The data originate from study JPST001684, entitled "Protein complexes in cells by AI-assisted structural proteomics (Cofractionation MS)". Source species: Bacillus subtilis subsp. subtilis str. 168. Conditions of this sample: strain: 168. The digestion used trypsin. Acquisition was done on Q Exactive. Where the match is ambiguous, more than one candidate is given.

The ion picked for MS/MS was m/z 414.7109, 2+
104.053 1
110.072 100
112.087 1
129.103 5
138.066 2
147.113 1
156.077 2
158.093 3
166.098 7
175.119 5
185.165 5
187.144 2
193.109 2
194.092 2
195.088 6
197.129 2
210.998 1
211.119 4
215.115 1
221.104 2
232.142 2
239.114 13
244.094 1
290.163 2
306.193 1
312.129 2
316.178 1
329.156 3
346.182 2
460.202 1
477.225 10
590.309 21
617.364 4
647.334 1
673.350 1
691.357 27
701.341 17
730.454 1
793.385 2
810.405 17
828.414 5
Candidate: HTIMNGR (confidence 99%)
PTMs: none
Formula: C33H57N13O10S
Calculated mass: 827.4072 Da
Error: +0.0 ppm
Share of listed intensity explained: 71%
Bonds covered: 6 of 6
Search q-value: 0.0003
From protein: Beta-ketoacyl-[acyl-carrier-protein] synthase III 1 (fabHA, O34746)
Position in protein: 197-203
Taxon: Bacillus subtilis
Neutral mass: 827.407 Da
Fragment matches: immonium M at 104.053, immonium H at 110.072, immonium R-NH3 at 112.087, y1-NH3 at 158.093, y1 at 175.119, a2 at 211.119, y2-NH3 at 215.115, b2-H2O at 221.104, y2 at 232.142, b2 at 239.114, y3-NH3 at 329.156, y3 at 346.182, y4-NH3 at 460.202, y4 at 477.225, y5 at 590.309, y6-H2O at 673.350, y6 at 691.357, p at 828.414